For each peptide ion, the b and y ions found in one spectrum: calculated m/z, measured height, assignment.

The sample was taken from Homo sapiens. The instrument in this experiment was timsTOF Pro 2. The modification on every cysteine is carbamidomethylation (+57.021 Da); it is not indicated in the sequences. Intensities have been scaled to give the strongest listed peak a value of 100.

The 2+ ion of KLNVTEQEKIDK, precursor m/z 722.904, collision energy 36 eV
242.186 14 b2
262.140 43 y2
356.229 49 b3
375.224 99 y3
455.298 85 b4
503.319 81 y4
556.345 36 b5
632.361 34 y5
685.388 39 b6
760.420 32 y6
813.446 15 b7
889.463 53 y7
942.489 57 b8
990.510 100 y8
1070.584 43 b9
1089.579 47 y9
1183.668 62 b10
1203.622 68 y10
1298.695 17 b11
1316.706 33 y11

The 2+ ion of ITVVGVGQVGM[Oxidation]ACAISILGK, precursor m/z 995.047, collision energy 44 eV
314.207 35 b3
317.218 22 y3
413.276 15 b4
430.302 75 y4
470.297 46 b5
517.334 100 y5
569.366 28 b6
630.419 18 y6
701.456 9 y7
754.446 8 b8
853.514 24 b9
861.486 39 y8
932.523 22 y9
1057.571 20 b11
1079.559 35 y10
1136.580 33 y11
1235.649 41 y12
1359.676 24 b14
1363.707 29 y13
1420.729 38 y14
1472.760 16 b15
1519.797 10 y15
1576.819 8 y16

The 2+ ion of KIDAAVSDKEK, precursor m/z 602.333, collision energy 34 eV
242.186 11 b2
357.213 11 b3
404.250 56 y3
428.250 100 b4
499.287 85 b5
519.277 28 y4
598.356 15 b6
606.309 56 y5
685.388 68 b7
705.378 66 y6
776.415 78 y7
800.415 11 b8
847.452 74 y8
962.479 68 y9
1057.552 15 b10
1075.563 60 y10

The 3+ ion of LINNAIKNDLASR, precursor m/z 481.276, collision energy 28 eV
262.151 18 y2
333.188 11 y3
402.222 12 y7^2+
441.264 19 b8^2+
446.272 28 y4
458.764 13 y8^2+
494.283 5 y9^2+
498.777 3 b9^2+
526.298 21 b5
551.304 8 y10^2+
561.299 12 y5
608.326 16 y11^2+
664.868 8 y12^2+
675.342 100 y6
767.477 11 b7
803.437 20 y7
916.521 15 y8
987.558 12 y9
996.547 11 b9
1101.601 7 y10
1215.644 2 y11

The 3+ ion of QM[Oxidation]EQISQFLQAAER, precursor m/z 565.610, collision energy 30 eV
276.101 25 b2
304.162 31 y2
375.199 31 y3
405.144 17 b3
446.236 37 y4
533.202 35 b4
574.294 100 y5
646.286 30 b5
687.378 21 y6
733.319 53 b6
834.447 26 y7
861.377 29 b7
962.505 12 y8
1049.537 6 y9

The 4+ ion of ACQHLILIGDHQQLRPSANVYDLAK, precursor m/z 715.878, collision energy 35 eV
331.234 45 y3
497.193 59 b4
609.324 88 y5
610.277 47 b5
629.822 39 b11^2+
673.875 12 y12^2+
723.361 35 b6
737.904 13 y13^2+
801.934 70 y14^2+
836.445 13 b7
927.977 63 y16^2+
1006.550 67 b9
1013.029 16 y18^2+
1069.571 100 y19^2+
1077.557 29 y10
1126.113 12 y20^2+

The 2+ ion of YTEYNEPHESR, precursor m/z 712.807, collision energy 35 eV
394.161 65 b3
557.224 28 b4
625.305 100 y5
754.348 69 y6
1031.454 11 y8
1160.497 54 y9
1261.544 11 y10

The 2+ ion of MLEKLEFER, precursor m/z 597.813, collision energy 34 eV
245.132 73 b2
374.174 26 b3
451.230 67 y3
580.273 84 y4
693.357 100 y5
821.452 75 y6
891.464 25 b7
950.494 80 y7
1020.507 26 b8
1063.578 39 y8

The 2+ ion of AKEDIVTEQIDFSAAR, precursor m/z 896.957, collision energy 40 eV
317.193 56 y3
329.182 48 b3
404.225 51 y4
444.209 40 b4
551.294 69 y5
557.293 65 b5
656.361 87 b6
666.321 79 y6
757.409 25 b7
779.405 37 y7
886.452 12 b8
907.463 43 y8
1014.510 72 b9
1036.506 47 y9
1127.594 26 b10
1137.553 100 y10
1236.622 28 y11
1242.621 55 b11
1349.706 54 y12
1389.690 26 b12
1476.722 11 b13
1593.776 30 y14

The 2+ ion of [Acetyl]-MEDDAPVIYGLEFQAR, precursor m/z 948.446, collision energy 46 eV
303.101 89 b2
374.215 47 y3
418.128 34 b3
521.283 54 y4
533.155 89 b4
604.192 98 b5
650.326 78 y5
701.245 75 b6
763.410 14 y6
800.313 21 b7
820.431 100 y7
983.495 49 y8
1096.579 84 y9
1195.647 37 y10
1292.700 66 y11
1363.737 49 y12
1478.764 10 y13

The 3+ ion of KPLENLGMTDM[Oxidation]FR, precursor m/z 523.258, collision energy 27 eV
322.187 47 y2
339.239 20 b3
376.719 29 b7^2+
408.673 7 y6^2+
468.282 13 b4
469.223 55 y3
582.325 100 b5
584.250 22 y4
685.297 68 y5
695.409 28 b6
752.430 30 b7
816.338 29 y6
873.359 6 y7
883.471 6 b8

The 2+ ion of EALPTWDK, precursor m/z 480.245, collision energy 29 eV
201.087 24 b2
262.140 85 y2
448.219 77 y3
549.267 60 y4
646.320 100 y5
759.404 36 y6
830.441 27 y7

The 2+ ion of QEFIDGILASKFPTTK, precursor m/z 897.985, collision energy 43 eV
405.177 49 b3
446.261 64 y4
518.261 29 b4
593.329 16 y5
633.288 54 b5
690.309 17 b6
721.424 70 y6
808.456 71 y7
879.493 100 y8
992.578 39 y9
1162.683 36 y11
1277.710 16 y12

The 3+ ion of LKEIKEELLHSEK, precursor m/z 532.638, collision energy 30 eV
363.187 12 y3
363.711 24 y6^2+
371.229 21 b3
428.232 45 y7^2+
435.750 37 b7^2+
484.313 79 b4
500.246 77 y4
556.801 100 y9^2+
613.330 43 y5
617.364 55 b10^2+
677.864 30 y11^2+
726.414 23 y6
741.912 54 y12^2+
855.457 9 y7
870.493 40 b7
984.500 51 y8
1096.661 21 b9
1225.679 28 y10